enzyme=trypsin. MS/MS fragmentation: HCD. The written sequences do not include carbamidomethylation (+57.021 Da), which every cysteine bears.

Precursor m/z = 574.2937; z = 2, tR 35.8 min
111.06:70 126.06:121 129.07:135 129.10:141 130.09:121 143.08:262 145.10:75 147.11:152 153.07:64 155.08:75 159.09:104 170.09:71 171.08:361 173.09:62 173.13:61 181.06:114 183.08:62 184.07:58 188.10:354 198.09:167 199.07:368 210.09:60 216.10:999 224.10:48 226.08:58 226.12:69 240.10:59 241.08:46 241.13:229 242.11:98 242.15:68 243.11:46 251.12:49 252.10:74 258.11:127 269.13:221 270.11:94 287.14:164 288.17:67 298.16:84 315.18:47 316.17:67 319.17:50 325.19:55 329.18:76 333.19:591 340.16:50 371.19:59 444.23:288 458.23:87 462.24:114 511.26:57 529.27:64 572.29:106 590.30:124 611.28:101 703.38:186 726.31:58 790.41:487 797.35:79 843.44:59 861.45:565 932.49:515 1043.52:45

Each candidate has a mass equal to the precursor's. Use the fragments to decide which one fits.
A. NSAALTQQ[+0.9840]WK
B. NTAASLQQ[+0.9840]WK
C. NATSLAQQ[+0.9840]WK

Answer: B

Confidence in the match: good
Other possibilities: NTAASLQ[+0.9840]QWK (speculative)
Peak identities (top candidate): 129.10 = y1-H2O; 130.09 = y1-NH3; 143.08 = AA internal; 145.10 = TA-CO internal; 147.11 = y1; 155.08 = TA-H2O internal; 159.09 = W immonium; 173.09 = TA internal; 188.10 = a2; 198.09 = b2-H2O; 199.07 = b2-NH3; 216.10 = b2; 242.15 = LQ internal; 258.11 = QQ[+0.9840] internal; 269.13 = b3-H2O; 270.11 = b3-NH3; 287.14 = b3; 315.18 = y2-H2O; 316.17 = y2-NH3; 329.18 = SLQ internal; 333.19 = y2; 340.16 = b4-H2O; 371.19 = LQQ[+0.9840] internal; 444.23 = y3-H2O; 458.23 = SLQQ[+0.9840] internal; 462.24 = y3; 572.29 = y4-H2O; 590.30 = y4; 703.38 = y5; 790.41 = y6; 843.44 = y7-H2O; 861.45 = y7; 932.49 = y8